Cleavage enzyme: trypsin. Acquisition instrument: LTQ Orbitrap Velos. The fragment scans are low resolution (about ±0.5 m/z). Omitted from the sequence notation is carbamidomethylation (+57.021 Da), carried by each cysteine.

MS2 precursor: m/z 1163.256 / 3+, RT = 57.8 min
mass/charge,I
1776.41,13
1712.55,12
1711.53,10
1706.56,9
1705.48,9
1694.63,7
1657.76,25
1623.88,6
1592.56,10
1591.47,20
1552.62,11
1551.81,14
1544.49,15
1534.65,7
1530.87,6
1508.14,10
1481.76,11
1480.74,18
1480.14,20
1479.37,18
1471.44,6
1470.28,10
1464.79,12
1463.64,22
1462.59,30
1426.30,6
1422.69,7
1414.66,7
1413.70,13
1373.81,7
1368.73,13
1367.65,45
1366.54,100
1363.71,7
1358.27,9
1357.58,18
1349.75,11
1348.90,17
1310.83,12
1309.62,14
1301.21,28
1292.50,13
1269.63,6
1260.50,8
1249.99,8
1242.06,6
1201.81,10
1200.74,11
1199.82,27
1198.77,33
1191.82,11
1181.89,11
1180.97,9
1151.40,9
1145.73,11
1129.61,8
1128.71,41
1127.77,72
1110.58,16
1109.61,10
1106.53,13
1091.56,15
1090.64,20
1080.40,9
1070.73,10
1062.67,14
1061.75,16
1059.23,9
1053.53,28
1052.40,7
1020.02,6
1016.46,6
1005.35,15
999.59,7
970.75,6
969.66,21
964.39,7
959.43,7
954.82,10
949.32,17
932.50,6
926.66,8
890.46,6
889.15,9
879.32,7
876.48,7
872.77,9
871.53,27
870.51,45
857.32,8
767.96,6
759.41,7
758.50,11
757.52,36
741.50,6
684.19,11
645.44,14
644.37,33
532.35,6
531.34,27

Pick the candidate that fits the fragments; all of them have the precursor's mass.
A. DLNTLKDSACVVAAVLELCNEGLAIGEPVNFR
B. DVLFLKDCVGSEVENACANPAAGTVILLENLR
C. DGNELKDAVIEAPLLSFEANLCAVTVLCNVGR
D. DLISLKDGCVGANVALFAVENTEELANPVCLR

B, DVLFLKDCVGSEVENACANPAAGTVILLENLR. Per candidate, the matched b and y ions number 3 for A, 32 for B, 4 for C and 10 for D.

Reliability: 99%
Assigned peaks: 531.34 = y_4, 532.35 = y_4 isotope, 644.37 = y_5, 645.44 = y_5 isotope, 684.19 = y_13²⁺, 757.52 = y_6, 758.50 = y_6 isotope, 870.51 = y_7, 871.53 = y_7 isotope, 889.15 = b_16²⁺, 949.32 = y_18²⁺, 969.66 = y_8, 970.75 = y_8 isotope, 1005.35 = y_28³⁺ or y_19-NH3²⁺, 1061.75 = b_19²⁺, 1070.73 = y_9, 1090.64 = b_9, 1091.56 = b_9 isotope, 1127.77 = y_10 or y_21²⁺, 1145.73 = b_21²⁺, 1180.97 = b_22²⁺, 1198.77 = y_11, 1269.63 = y_12, 1309.62 = b_25²⁺, 1348.90 = y_13-H2O, 1349.75 = y_13-H2O isotope, 1363.71 = b_12, 1366.54 = b_26²⁺ or y_13, 1422.69 = b_27²⁺, 1462.59 = b_13, 1463.64 = b_13 isotope, 1470.28 = b_28-H2O²⁺, 1479.37 = b_28²⁺, 1480.74 = y_14, 1481.76 = y_14 isotope, 1551.81 = y_15, 1552.62 = y_15 isotope, 1657.76 = b_31²⁺